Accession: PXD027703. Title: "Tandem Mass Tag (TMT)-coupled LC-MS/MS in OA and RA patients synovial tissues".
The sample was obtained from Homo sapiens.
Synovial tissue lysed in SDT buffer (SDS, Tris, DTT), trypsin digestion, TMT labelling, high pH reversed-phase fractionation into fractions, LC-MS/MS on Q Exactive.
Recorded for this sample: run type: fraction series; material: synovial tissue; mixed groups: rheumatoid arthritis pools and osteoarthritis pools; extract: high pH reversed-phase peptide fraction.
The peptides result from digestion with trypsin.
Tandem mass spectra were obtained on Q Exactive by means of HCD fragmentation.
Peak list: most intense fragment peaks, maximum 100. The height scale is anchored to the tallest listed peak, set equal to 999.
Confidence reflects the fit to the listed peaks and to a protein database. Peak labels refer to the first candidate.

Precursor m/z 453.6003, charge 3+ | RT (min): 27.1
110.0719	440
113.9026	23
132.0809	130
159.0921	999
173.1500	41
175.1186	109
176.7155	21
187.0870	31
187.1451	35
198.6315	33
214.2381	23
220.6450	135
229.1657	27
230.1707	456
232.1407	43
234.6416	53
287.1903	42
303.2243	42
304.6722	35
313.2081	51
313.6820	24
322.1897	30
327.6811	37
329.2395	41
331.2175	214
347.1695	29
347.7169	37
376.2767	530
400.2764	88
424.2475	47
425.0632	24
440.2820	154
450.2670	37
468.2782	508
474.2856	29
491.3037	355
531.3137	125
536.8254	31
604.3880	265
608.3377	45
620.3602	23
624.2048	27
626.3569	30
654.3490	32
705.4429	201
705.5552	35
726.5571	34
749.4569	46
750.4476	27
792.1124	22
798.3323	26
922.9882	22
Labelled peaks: 376.2767 [y1 +K[+229.1629]]; 491.3037 [y2 +D]; 604.3880 [y3 +L]; 705.4429 [y4 +T]; 331.2175 [b1 +[+229.1629]-T]; 468.2782 [b2 +H]; 234.6416 [b2^2]; 654.3490 [b3 +W]; 327.6811 [b3^2]; 474.2856 [y2-17]; 450.2670 [b2-18]; 303.2243 [a1]; 440.2820 [a2]; 626.3569 [a3]; 110.0719 [imm(H)]; 159.0921 [imm(W)]; 230.1707 [whole tag]
Potential peptides:
  [+229.1629]-THWTLDK[+229.1629]: 99%
Elemental formula: C57[13C]8H101N13[15N]2O16
Monoisotopic mass: 1357.7760 Da
Precursor mass error: +2.3 ppm
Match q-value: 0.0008
Neutral mass: 1357.779 Da